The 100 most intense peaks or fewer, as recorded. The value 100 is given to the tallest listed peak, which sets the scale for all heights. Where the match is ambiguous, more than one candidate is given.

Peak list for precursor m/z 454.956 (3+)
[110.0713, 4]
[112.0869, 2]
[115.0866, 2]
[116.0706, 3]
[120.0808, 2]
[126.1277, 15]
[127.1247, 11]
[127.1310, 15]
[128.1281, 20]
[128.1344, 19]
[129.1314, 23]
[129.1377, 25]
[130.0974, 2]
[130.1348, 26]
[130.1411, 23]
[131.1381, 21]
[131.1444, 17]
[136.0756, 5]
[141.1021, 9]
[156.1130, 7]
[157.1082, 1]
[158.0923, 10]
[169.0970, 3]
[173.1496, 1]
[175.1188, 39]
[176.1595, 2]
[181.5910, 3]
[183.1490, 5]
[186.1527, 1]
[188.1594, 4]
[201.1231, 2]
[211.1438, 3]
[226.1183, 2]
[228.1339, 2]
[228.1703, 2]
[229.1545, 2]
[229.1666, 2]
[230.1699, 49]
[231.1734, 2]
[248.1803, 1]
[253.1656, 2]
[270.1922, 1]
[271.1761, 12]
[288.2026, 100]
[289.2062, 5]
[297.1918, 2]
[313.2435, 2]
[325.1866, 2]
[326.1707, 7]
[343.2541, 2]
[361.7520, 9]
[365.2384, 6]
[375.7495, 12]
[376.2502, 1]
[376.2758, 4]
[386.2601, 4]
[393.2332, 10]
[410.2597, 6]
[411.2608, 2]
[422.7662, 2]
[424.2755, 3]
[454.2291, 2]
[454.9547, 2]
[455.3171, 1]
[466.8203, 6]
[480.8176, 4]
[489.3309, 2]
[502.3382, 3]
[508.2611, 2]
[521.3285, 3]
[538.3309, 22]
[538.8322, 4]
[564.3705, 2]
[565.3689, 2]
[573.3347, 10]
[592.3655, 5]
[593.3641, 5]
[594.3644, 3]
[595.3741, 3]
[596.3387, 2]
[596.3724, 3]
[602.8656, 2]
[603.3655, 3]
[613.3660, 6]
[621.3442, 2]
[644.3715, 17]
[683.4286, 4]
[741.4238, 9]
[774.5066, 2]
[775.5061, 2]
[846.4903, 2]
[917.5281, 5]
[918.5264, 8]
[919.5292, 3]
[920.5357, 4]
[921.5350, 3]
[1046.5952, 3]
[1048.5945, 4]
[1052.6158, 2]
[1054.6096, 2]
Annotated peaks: 288.2026 y_2, 230.1699 intact tag, 175.1188 y_1, 130.1348 tag reporter, 129.1377 tag reporter, 130.1411 tag reporter, 129.1314 tag reporter, 538.3309 b_5^2+, 131.1381 tag reporter, 128.1281 tag reporter, 128.1344 tag reporter, 131.1444 tag reporter, 126.1277 tag reporter, 127.1310 tag reporter, 271.1761 y_2-17, 375.7495 b_2^2+, 127.1247 tag reporter, 393.2332 b_1, 158.0923 y_1-17, 326.1707 internal PLD, 365.2384 a_1, 613.3660 y_5, 136.0756 immonium Y, 289.2062 y_2 M+1, 183.1490 internal PL-28, 683.4286 internal K(tmt)PLD, 538.8322 b_5^2+ M+1, 480.8176 b_4^2+, 211.1438 internal PL, 424.2755 b_3^2+, 454.9547 precursor^3+, 596.3387 y_5-17, 112.0869 immonium R-17, 231.1734 intact tag M+1, 376.2502 b_2^2+ M+1, 455.3171 internal K(tmt)P, 270.1922 y_2-18, 157.1082 y_1-18
Best match: (tmt)-YK(tmt)PLDLR
Certainty: confident, 99%
Runners-up: none close
Elemental formula: C58[13C]8H109N13[15N]2O15; Intensity explained: 71%; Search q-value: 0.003; Neutral mass: 1361.846 Da

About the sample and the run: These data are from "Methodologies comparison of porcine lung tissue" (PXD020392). The sample originates from Sus scrofa domesticus. Sample details: material: lung tissue; tmt mix: control and hydrogen sulfide inhalation lung samples; fraction: fraction 4. Protease: trypsin. Setup: Orbitrap Fusion Lumos, HCD.